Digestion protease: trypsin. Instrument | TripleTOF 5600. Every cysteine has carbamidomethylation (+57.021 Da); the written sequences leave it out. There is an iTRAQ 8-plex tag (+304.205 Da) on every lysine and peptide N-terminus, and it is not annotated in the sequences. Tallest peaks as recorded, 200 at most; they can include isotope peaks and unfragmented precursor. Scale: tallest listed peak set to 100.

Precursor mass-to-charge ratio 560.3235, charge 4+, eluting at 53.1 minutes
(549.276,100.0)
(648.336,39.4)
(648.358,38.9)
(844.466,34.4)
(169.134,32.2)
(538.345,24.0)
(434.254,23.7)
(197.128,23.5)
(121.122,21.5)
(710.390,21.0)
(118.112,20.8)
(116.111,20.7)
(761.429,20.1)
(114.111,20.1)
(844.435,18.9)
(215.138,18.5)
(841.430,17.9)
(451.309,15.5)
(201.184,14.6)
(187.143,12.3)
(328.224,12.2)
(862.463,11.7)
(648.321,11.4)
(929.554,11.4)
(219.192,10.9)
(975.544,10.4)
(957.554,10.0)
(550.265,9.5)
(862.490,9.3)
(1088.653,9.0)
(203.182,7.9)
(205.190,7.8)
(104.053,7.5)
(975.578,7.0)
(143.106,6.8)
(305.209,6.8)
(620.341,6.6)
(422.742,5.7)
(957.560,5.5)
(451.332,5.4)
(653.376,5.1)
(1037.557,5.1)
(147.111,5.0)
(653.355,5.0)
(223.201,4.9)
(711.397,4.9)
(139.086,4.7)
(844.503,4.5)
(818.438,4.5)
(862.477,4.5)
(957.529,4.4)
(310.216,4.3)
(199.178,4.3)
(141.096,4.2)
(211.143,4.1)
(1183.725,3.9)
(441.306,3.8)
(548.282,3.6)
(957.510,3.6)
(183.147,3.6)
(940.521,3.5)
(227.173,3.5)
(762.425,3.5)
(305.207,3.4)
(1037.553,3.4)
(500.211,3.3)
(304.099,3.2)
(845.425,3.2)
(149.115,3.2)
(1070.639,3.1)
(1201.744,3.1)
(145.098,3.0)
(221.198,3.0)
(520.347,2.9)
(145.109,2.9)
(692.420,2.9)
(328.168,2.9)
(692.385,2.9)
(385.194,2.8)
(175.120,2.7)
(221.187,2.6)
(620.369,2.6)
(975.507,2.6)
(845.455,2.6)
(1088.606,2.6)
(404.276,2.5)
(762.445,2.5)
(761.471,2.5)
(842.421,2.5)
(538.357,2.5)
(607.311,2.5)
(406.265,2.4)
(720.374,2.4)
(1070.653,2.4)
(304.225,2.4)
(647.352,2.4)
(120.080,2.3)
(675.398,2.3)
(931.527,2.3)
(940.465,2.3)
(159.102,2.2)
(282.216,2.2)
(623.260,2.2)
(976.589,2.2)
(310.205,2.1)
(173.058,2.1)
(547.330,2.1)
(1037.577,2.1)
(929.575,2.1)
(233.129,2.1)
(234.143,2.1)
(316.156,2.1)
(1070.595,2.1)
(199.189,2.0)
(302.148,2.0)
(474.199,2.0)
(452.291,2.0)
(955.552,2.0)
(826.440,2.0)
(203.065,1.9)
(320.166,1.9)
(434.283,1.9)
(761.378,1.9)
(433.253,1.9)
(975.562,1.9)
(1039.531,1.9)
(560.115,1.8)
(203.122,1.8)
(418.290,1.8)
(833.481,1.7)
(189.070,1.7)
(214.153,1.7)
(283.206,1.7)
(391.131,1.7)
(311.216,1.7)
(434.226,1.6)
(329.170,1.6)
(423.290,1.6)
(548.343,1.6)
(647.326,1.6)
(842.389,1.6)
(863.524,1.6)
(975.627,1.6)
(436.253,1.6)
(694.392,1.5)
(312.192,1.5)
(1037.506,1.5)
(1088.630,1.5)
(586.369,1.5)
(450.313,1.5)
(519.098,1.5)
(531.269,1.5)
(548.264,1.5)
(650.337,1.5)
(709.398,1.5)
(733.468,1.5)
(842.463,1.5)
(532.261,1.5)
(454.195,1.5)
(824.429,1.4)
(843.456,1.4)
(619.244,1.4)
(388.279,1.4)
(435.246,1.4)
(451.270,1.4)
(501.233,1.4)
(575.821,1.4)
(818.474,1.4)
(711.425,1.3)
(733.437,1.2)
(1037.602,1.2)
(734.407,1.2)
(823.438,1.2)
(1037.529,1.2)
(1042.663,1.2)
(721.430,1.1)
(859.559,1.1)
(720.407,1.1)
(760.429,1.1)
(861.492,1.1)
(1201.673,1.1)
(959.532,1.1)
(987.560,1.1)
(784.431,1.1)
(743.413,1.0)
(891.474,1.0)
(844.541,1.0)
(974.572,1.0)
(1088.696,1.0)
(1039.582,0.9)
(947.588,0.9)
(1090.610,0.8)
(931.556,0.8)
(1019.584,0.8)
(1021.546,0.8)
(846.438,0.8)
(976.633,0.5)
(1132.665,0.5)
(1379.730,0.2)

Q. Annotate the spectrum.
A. 549.28 b2; 648.36 b3; 844.47 b5-H2O; 169.13 internal PV-CO; 538.35 y2; 434.25 b1; 197.13 internal PV; 121.12 tag reporter; 710.39 y4; 118.11 tag reporter; 116.11 tag reporter; 761.43 b4; 114.11 tag reporter; 215.14 internal LT; 841.43 y5; 451.31 y1; 187.14 internal LT-CO; 328.22 internal LTL; 957.55 b6-H2O; 1088.65 b7; 104.05 immonium M; 975.58 b6; 305.21 tag ion; 653.38 y3; 1037.56 y7; 711.40 y4 13C; 862.48 b5; 199.18 internal LL-CO; 211.14 internal LP; 1183.73 b8-H2O; 441.31 internal LTLL; 183.15 internal LP-CO; 940.52 y6; 227.17 internal LL; 1070.64 b7-H2O; 1201.74 b8; 520.35 y2-H2O; 328.17 internal PVM; 692.39 y4-H2O; 406.27 a1; 976.59 b6 13C; 203.07 internal DS; 434.28 y1-NH3; 189.07 internal MG; 531.27 b2-H2O; 575.82 y8 2+; 733.44 a4; 823.44 y5-H2O; 743.41 b4-H2O

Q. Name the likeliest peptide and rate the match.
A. EDVLTLLLPVMGDSK [very strong]